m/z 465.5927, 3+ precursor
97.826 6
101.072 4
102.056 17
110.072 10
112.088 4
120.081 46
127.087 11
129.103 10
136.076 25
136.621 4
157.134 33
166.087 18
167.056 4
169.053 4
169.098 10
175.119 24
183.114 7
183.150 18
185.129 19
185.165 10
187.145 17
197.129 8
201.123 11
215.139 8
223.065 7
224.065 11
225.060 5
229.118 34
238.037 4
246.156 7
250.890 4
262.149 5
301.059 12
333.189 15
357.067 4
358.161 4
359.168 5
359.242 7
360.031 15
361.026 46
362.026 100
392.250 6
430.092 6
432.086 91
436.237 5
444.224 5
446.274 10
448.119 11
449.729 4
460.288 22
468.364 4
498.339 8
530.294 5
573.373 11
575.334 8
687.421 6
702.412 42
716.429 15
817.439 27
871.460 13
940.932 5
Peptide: ALEPIPAEQLASR
Match confidence: 0.90
Molecular formula: C61H103N17O20
Theoretical neutral mass: 1393.7565 Da
Precursor mass error: -0.2 ppm
Intensity explained: 16%
Bonds covered: 6 of 12
Species: Pseudomonas aeruginosa
Precursor neutral mass: 1393.756 Da
Order not fixed by the main ion series: A1-L2, E3-I5, P6-Q9
Peak annotations:
97.826 6 none
101.072 4 imm. Q
102.056 17 imm. E
110.072 10 none
112.088 4 imm. R-NH3
120.081 46 none
127.087 11 none
129.103 10 none
136.076 25 none
136.621 4 none
157.134 33 a2+
166.087 18 none
167.056 4 none
169.053 4 none
169.098 10 none
175.119 24 y1+
183.114 7 none
183.150 18 none
185.129 19 b2+
185.165 10 none
187.145 17 none
197.129 8 none
201.123 11 none
215.139 8 none
223.065 7 none
224.065 11 none
225.060 5 none
229.118 34 none
238.037 4 none
246.156 7 none
250.890 4 none
262.149 5 y2+
301.059 12 none
333.189 15 y3+
357.067 4 none
358.161 4 none
359.168 5 none
359.242 7 none
360.031 15 none
361.026 46 none
362.026 100 none
392.250 6 none
430.092 6 none
432.086 91 none
436.237 5 y8++
444.224 5 none
446.274 10 y4+
448.119 11 none
449.729 4 none
460.288 22 none
468.364 4 none
498.339 8 none
530.294 5 none
573.373 11 none
575.334 8 none
687.421 6 none
702.412 42 none
716.429 15 none
817.439 27 none
871.460 13 y8+
940.932 5 none

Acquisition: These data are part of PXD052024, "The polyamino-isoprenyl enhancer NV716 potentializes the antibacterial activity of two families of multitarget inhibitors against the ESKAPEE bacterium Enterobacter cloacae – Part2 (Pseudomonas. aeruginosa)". Material from Pseudomonas aeruginosa BWHPSA046 was analysed. Peptides were generated by digestion with trypsin. Data were collected on Q Exactive Plus. Processing: isotope clusters collapsed and converted to charge 1; other peaks left as measured.